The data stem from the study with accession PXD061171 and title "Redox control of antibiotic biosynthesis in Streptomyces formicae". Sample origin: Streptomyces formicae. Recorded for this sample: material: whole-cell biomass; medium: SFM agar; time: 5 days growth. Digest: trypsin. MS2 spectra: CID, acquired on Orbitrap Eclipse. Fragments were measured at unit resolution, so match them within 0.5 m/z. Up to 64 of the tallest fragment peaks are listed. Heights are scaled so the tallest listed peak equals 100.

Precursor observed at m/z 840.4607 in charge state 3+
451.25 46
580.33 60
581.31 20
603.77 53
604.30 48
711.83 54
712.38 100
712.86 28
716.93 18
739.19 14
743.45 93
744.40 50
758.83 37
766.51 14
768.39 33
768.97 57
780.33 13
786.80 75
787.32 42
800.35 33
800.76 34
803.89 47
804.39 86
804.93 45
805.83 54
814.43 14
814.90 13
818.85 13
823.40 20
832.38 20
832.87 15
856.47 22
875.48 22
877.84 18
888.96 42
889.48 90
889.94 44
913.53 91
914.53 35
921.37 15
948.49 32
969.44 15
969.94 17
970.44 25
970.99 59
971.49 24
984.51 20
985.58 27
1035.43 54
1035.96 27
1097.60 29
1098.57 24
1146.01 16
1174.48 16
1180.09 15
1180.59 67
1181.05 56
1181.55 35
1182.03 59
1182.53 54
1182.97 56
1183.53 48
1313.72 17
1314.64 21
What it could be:
  [TMTpro]-RLYGPEADTDLAGLYEK[TMTpro] | high, 99%
PTMs: a TMTpro tag on the N-terminus and a TMTpro tag on K17 | Formula: C101[13C]14H181N23[15N]4O35 | Calculated monoisotopic mass: 2518.3564 Da | Error: +1.5 ppm | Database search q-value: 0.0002 | Order not shown by the fragments: R1-P5, E6-D8, T9-D10
Interpreted peaks: {"y1": 451.25, "y2": 580.33, "y2 M+1": 581.31, "b8 2+": 603.77, "b10 2+": 711.83, "y3": 743.45, "y3 M+1": 744.40, "a4": 766.51, "b11 2+": 768.39, "b12 2+": 804.39, "y12 2+": 814.90, "b13-H2O 2+": 823.40, "b13 2+": 832.38, "y4": 856.47, "b14 2+": 889.48, "y5": 913.53, "y5 M+1": 914.53, "b15 2+": 970.99, "y6": 984.51, "b16 2+": 1035.43, "y7": 1097.60, "y7 M+1": 1098.57, "y9": 1313.72}